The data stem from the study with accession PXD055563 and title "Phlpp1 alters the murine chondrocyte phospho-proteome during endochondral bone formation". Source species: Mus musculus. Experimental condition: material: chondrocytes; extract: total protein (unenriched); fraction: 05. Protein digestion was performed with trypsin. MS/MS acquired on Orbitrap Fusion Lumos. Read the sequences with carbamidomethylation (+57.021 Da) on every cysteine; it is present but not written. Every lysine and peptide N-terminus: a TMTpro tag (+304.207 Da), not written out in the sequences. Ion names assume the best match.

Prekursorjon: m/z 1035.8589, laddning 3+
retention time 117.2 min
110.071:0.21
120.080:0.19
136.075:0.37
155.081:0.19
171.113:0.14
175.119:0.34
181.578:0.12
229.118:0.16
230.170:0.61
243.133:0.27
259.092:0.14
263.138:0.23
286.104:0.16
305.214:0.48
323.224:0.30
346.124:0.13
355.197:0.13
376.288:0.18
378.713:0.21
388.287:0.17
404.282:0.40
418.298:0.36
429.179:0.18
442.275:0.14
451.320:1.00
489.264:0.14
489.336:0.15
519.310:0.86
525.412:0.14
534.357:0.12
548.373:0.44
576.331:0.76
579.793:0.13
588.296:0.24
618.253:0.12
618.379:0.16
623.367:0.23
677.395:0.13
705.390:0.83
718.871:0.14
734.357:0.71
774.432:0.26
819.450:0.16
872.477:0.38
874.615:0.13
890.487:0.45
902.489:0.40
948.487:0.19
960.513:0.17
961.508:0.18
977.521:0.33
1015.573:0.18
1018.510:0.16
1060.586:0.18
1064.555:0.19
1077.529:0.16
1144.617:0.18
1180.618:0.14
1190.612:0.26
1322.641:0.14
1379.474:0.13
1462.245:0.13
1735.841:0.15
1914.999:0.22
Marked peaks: 451.320 is y1, 576.331 is b3, 305.214 is cleaved tag, 902.489 is b6, 136.075 is Imm-Y, 774.432 is b5, 1144.617 is b8, 1015.573 is b7, 1735.841 is b13-NH3
Best candidate: GVDPTQIEYQGM[+15.9949]IEIVEEGDMK
ID confidence: 45%
Other contenders: GVDPTQIEYQGMIEIVEEGDM[+15.9949]K (confidence 45%)
The fragments leave the site open.
Source protein: Cold shock domain-containing protein E1 (Csde1, Q91W50)
Position in protein: 607-628
Organism: Mus musculus
Neutral mass: 3104.555 Da